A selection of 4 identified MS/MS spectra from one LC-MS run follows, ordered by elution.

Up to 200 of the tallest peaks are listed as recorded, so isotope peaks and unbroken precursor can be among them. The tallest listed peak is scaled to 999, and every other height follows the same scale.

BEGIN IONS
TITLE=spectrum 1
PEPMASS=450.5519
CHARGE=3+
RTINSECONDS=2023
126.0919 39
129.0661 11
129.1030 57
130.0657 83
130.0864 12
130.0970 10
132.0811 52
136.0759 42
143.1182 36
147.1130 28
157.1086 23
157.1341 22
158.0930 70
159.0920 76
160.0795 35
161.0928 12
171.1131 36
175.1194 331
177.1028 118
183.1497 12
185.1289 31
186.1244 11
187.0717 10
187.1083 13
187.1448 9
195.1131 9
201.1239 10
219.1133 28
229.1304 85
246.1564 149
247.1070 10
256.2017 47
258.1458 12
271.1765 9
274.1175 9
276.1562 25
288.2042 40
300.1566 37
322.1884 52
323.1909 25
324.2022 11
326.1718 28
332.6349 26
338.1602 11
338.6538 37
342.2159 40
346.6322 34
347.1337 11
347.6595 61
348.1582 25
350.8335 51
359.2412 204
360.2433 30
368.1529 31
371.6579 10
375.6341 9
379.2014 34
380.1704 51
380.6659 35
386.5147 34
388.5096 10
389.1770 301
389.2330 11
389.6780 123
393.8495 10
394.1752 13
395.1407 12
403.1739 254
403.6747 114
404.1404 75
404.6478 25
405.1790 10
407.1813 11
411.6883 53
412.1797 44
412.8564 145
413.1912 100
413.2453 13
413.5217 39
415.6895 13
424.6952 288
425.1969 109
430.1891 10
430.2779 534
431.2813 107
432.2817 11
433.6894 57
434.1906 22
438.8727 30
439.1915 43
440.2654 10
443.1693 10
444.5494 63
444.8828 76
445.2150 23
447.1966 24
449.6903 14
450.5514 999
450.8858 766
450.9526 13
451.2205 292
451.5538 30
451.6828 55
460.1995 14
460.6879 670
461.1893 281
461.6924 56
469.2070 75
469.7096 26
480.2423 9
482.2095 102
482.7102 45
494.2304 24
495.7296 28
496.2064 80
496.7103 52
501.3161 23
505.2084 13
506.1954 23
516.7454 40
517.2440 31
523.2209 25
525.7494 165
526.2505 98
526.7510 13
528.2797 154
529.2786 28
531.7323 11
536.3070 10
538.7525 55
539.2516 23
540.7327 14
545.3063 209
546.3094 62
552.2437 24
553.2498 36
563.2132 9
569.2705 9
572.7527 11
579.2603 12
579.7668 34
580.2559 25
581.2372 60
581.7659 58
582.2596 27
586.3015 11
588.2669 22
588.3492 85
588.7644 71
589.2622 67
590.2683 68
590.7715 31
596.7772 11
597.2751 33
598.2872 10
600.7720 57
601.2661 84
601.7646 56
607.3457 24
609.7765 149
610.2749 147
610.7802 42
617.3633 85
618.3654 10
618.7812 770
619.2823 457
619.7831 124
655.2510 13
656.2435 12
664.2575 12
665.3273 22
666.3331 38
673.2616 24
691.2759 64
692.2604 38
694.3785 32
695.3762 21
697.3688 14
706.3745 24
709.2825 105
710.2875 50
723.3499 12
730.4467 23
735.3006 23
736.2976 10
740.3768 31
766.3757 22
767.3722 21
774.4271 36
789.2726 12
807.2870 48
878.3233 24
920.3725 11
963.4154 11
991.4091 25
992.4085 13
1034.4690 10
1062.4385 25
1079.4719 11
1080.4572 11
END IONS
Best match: LGELAGPEDALAR with a calcium ion in place of two protons (+37.947 Da); the site is not settled, good, 90%
Assigned peaks:
129.0661 int AG
143.1182 a2
157.1086 y1-H2O
157.1341 int LA-CO
158.0930 y1-NH3
171.1131 b2
175.1194 y1
185.1289 int LA
187.0717 int GE
229.1304 y2-NH3
246.1564 y2
300.1566 b3
342.2159 y3-NH3
350.8335 y10 3+
359.2412 y3
360.2433 y3 isotope
393.8495 y11 3+
405.1790 y7 2+
412.8564 y12 3+
413.1912 y12 3+ isotope
413.5217 y12 3+ 2nd isotope
430.2779 y4
431.2813 y4 isotope
432.2817 y4 2nd isotope
433.6894 y8 2+
434.1906 y8 2+ isotope
444.5494 prec-H2O 3+
444.8828 prec-H2O 3+ isotope
445.2150 prec-H2O 3+ 2nd isotope
450.5514 prec 3+
450.8858 prec 3+ isotope
451.2205 prec 3+ 2nd isotope
451.5538 prec 3+ 3rd isotope
460.1995 y9-H2O 2+
469.2070 y9 2+
469.7096 y9 2+ isotope
516.7454 y10-H2O 2+
517.2440 y10-H2O 2+ isotope
525.7494 y10 2+
526.2505 y10 2+ isotope
526.7510 y10 2+ 2nd isotope
528.2797 y5-NH3
529.2786 y5-NH3 isotope
545.3063 y5
546.3094 y5 isotope
590.2683 y11 2+
590.7715 y11 2+ isotope
609.7765 y12-H2O 2+
610.2749 y12-H2O 2+ isotope
610.7802 y12-H2O 2+ 2nd isotope
618.7812 y12 2+
619.2823 y12 2+ isotope
619.7831 y12 2+ 2nd isotope
920.3725 b9
963.4154 a10
991.4091 b10
992.4085 b10 isotope

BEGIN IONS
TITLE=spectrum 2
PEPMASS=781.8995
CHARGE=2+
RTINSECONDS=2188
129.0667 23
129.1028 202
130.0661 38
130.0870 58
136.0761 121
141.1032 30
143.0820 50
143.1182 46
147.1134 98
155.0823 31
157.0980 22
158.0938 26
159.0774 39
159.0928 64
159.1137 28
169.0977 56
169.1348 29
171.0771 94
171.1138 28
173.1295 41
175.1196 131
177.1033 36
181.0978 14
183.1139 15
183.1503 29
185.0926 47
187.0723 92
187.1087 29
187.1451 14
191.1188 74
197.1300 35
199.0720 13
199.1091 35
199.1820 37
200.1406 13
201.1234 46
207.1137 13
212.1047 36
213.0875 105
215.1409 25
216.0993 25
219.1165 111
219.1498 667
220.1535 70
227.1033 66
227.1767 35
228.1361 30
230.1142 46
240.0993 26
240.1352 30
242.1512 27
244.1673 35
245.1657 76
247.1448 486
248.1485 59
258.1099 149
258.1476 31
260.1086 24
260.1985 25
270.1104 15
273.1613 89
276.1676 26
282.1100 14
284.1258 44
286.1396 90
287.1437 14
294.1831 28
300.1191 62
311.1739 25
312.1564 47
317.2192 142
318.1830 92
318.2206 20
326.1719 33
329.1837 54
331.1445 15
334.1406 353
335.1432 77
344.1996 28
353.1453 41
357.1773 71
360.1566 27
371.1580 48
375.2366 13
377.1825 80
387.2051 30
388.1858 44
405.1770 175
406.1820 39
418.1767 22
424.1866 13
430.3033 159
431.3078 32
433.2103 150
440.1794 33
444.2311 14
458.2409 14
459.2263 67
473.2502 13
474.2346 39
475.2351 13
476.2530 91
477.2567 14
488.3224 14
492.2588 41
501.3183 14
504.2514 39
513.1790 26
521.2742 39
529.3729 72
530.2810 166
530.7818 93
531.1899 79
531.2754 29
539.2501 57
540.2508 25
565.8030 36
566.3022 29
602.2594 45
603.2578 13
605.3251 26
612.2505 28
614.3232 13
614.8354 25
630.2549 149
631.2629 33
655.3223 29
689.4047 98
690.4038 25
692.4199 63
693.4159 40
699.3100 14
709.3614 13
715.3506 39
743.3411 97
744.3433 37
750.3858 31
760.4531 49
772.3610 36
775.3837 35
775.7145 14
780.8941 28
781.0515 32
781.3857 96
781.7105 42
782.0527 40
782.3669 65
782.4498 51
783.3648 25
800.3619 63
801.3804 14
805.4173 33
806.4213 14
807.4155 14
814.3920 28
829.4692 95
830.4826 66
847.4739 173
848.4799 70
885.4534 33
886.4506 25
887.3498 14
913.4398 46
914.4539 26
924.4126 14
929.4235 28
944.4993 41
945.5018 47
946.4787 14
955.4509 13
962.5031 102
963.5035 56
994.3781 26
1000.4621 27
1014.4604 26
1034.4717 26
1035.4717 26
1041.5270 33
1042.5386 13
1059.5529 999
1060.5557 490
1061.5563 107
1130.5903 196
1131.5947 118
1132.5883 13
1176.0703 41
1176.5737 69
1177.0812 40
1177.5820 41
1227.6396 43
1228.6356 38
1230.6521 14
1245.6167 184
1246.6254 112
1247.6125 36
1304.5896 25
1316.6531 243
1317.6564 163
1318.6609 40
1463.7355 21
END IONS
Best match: VFAN(deam)APDSAC(cam)VIGLK, firm, 99%
Theoretical neutral mass: 1561.7810 Da
Matched intensity: 62%
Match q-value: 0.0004
Assigned peaks:
129.1028 y1-H2O
130.0870 y1-NH3
141.1032 int AP-CO
143.1182 int IG-CO
147.1134 y1
159.0774 int SA
169.0977 int AP
171.1138 int IG
185.0926 int PD-CO
187.0723 int AN(deam)
213.0875 int PD
219.1498 a2
220.1535 a2 isotope
247.1448 b2
248.1485 b2 isotope
258.1099 int AN(deam)A
260.1086 int C(cam)V
260.1985 y2
282.1100 int PDS-H2O
284.1258 int N(deam)AP
300.1191 int PDS
317.2192 y3
318.1830 b3
318.2206 y3 isotope
331.1445 int AC(cam)V
334.1406 int FAN(deam)
335.1432 int FAN(deam) isotope
371.1580 int APDS
405.1770 int FAN(deam)A
406.1820 int FAN(deam)A isotope
418.1767 int SAC(cam)V
430.3033 y4
431.3078 y4 isotope
433.2103 b4
444.2311 int AC(cam)VI
476.2530 a5
477.2567 a5 isotope
504.2514 b5
521.2742 y10-H2O 2+
529.3729 y5
530.2810 y10 2+
530.7818 y10 2+ isotope
531.1899 int PDSAC(cam)
565.8030 y11 2+
566.3022 y11 2+ isotope
630.2549 int PDSAC(cam)V
631.2629 int PDSAC(cam)V isotope
689.4047 y6
690.4038 y6 isotope
829.4692 y8-H2O
847.4739 y8
848.4799 y8 isotope
944.4993 y9-H2O
945.5018 y9-H2O isotope
962.5031 y9
963.5035 y9 isotope
1059.5529 y10
1060.5557 y10 isotope
1061.5563 y10 2nd isotope
1130.5903 y11
1131.5947 y11 isotope
1132.5883 y11 2nd isotope
1245.6167 y12
1246.6254 y12 isotope
1316.6531 y13
1317.6564 y13 isotope
1318.6609 y13 2nd isotope
1463.7355 y14

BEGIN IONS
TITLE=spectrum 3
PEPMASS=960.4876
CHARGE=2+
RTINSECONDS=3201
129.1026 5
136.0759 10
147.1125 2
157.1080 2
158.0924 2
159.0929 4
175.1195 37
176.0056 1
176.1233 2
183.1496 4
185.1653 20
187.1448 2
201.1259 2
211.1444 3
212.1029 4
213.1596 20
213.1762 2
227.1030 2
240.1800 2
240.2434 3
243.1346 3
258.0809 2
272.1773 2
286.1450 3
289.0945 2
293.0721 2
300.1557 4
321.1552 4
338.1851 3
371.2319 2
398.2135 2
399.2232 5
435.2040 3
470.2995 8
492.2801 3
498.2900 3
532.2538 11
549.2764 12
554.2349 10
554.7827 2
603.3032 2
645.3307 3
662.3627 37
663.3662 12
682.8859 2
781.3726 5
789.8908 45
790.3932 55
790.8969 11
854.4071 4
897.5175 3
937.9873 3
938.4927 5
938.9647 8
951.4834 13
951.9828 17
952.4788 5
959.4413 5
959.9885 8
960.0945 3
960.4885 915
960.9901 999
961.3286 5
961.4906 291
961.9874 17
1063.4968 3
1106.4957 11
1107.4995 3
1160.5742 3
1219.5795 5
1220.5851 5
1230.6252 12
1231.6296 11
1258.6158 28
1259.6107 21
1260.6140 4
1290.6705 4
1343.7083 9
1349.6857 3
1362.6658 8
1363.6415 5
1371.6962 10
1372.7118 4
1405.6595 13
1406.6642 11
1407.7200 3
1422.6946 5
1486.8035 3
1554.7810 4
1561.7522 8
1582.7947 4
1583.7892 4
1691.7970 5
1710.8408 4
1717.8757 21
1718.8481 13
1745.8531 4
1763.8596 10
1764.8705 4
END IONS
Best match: VLEGVWIFYELPNYR plus a sodium ion in place of a proton (+21.982 Da), site not determined, good, 90%
Assigned peaks:
136.0759 imm Y
157.1080 y1-H2O
158.0924 y1-NH3
159.0929 imm W
175.1195 y1
176.1233 y1 isotope
183.1496 int LP-CO
185.1653 a2
211.1444 int LP
212.1029 int PN
213.1596 b2
243.1346 int LE
300.1557 int LEG
321.1552 y2-NH3
338.1851 y2
371.2319 a4
399.2232 b4
435.2040 y3-NH3
470.2995 a5
498.2900 b5
532.2538 y4-NH3
549.2764 y4
645.3307 y5-NH3
662.3627 y5
663.3662 y5 isotope
781.3726 y12-NH3 2+
789.8908 y12 2+
790.3932 y12 2+ isotope
790.8969 y12 2+ 2nd isotope
854.4071 y13 2+
951.4834 prec-H2O 2+
951.9828 prec-NH3 2+
952.4788 prec-NH3 2+ isotope
960.4885 prec 2+
960.9901 prec 2+ isotope
961.4906 prec 2+ 2nd isotope
961.9874 prec 2+ 3rd isotope
1106.4957 y8-NH3
1107.4995 y8-NH3 isotope
1219.5795 y9-NH3
1220.5851 y9-NH3 isotope
1230.6252 a10
1231.6296 a10 isotope
1258.6158 b10
1259.6107 b10 isotope
1260.6140 b10 2nd isotope
1343.7083 a11
1371.6962 b11
1405.6595 y10-NH3
1406.6642 y10-NH3 isotope
1422.6946 y10
1561.7522 y12-NH3
1582.7947 b13
1583.7892 b13 isotope
1745.8531 b14

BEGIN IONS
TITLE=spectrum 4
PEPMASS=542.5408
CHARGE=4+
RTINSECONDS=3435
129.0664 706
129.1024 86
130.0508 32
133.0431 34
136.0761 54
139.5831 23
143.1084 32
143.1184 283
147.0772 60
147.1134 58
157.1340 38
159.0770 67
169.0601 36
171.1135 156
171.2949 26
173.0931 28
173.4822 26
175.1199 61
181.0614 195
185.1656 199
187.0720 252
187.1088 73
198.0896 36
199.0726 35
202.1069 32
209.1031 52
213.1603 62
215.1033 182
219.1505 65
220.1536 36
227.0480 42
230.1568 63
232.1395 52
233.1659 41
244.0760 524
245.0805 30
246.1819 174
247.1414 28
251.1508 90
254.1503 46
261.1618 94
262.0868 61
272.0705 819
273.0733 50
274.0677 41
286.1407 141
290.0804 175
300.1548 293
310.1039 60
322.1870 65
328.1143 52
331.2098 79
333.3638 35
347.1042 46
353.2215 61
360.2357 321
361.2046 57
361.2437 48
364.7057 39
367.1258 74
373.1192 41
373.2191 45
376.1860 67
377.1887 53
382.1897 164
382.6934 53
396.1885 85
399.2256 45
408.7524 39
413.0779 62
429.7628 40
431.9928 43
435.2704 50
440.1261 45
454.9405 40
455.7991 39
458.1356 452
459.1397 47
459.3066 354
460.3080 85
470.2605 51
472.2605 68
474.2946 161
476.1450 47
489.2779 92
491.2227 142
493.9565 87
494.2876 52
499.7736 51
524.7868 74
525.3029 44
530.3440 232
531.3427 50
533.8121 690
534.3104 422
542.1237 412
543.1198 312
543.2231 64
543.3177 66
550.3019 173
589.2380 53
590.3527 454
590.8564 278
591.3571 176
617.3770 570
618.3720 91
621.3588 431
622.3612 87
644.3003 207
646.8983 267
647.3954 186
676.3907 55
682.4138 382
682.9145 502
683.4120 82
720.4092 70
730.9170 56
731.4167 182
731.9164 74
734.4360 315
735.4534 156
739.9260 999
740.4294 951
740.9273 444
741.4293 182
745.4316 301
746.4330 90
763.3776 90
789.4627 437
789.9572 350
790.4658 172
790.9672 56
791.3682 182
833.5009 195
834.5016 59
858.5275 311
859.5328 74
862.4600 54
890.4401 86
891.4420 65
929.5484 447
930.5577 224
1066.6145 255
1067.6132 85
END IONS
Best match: EC(cam)EGLVDALLHALQSAVGRK via the M+1 peak, firm, 99%
Theoretical neutral mass: 2165.1263 Da
Matched intensity: 66%
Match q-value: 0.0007
Assigned peaks:
129.1024 y1-H2O
133.0431 imm C(cam)
143.1184 int GL-CO
147.1134 y1
159.0770 int SA
169.0601 int EG-H2O
171.1135 int GL
185.1656 int LV-CO
187.0720 int EG
187.1088 int VD-CO
209.1031 int HA
213.1603 int LV
215.1033 int VD
230.1568 y4 2+
251.1508 int LH
262.0868 a2
272.0705 b2-H2O
273.0733 b2-H2O isotope
286.1407 int VDA
290.0804 b2
300.1548 int EGL
322.1870 int LHA
347.1042 int C(cam)EG
360.2357 y3
364.7057 y7-NH3 2+
373.2191 y7 2+
399.2256 int EGLV
429.7628 y8 2+
435.2704 int ALLH
458.1356 b4-H2O
459.1397 b4-H2O isotope
459.3066 y4
460.3080 y4 isotope
476.1450 b4
525.3029 y10-NH3 2+
530.3440 y5
531.3427 y5 isotope
533.8121 y10 2+
534.3104 y10 2+ isotope
589.2380 b5
590.3527 y11 2+
590.8564 y11 2+ isotope
591.3571 y11 2+ 2nd isotope
617.3770 y6
646.8983 y12 2+
647.3954 y12 2+ isotope
682.4138 y13 2+
682.9145 y13 2+ isotope
683.4120 y13 2+ 2nd isotope
730.9170 y14-H2O 2+
731.4167 y14-NH3 2+
731.9164 y14-NH3 2+ isotope
739.9260 y14 2+
740.4294 y14 2+ isotope
740.9273 y14 2+ 2nd isotope
741.4293 y14 2+ 3rd isotope
745.4316 y7
746.4330 y7 isotope
789.4627 y15 2+
789.9572 y15 2+ isotope
790.4658 y15 2+ 2nd isotope
790.9672 y15 2+ 3rd isotope
858.5275 y8
859.5328 y8 isotope
929.5484 y9
930.5577 y9 isotope
1066.6145 y10
1067.6132 y10 isotope

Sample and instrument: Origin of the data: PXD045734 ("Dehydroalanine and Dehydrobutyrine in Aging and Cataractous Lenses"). Material from Homo sapiens was analysed. Recorded for this sample: material: lens fiber cells; extract: urea-insoluble fraction. Digestion of the proteins employed trypsin. MS instrument: Q Exactive | fragmentation: HCD.